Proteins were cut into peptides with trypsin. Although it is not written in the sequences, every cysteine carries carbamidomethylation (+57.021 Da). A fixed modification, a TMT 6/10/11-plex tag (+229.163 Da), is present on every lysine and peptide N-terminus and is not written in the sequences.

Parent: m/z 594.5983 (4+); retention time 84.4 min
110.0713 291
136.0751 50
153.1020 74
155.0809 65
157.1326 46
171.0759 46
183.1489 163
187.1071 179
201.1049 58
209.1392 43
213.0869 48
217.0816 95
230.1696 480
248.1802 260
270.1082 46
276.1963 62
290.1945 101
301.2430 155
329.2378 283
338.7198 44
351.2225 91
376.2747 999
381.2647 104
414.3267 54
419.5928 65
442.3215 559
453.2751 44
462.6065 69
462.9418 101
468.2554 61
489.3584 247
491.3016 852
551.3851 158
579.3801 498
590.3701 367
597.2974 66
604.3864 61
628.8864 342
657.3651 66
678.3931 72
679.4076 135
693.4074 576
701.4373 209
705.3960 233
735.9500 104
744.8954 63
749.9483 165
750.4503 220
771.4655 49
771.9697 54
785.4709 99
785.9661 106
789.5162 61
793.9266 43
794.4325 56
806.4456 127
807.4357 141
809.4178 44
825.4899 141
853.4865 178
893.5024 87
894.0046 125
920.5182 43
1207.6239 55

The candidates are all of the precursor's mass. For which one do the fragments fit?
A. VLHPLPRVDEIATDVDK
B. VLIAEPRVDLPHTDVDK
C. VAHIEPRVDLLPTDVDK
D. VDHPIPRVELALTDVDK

A fits best. Matched b and y ions by option: 19 for A, 9 for B, 8 for C and 10 for D.

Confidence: near certain, 99%
Annotation: imm. H at 110.0713, TD internal at 217.0816, tag ion at 230.1696, b3 2+ at 290.1945, a1 at 301.2430, b1 at 329.2378, b4 2+ at 338.7198, y1 at 376.2747, a2 at 414.3267, b9 3+ at 419.5928, b2 at 442.3215, b10 3+ at 462.6065, b10 3+ isotope at 462.9418, PRVD internal at 468.2554, y2 at 491.3016, a3 at 551.3851, b3 at 579.3801, y3 at 590.3701, PRVDE internal at 597.2974, b9 2+ at 628.8864, PLPRVD internal at 678.3931, b10 2+ at 693.4074, y4 at 705.3960, b11 2+ at 749.9483, b11 2+ isotope at 750.4503, b12 2+ at 785.4709, b12 2+ isotope at 785.9661, b5 at 789.5162, y12 2+ at 793.9266, y12 2+ isotope at 794.4325, y5 at 806.4456, b14 2+ at 893.5024, b14 2+ isotope at 894.0046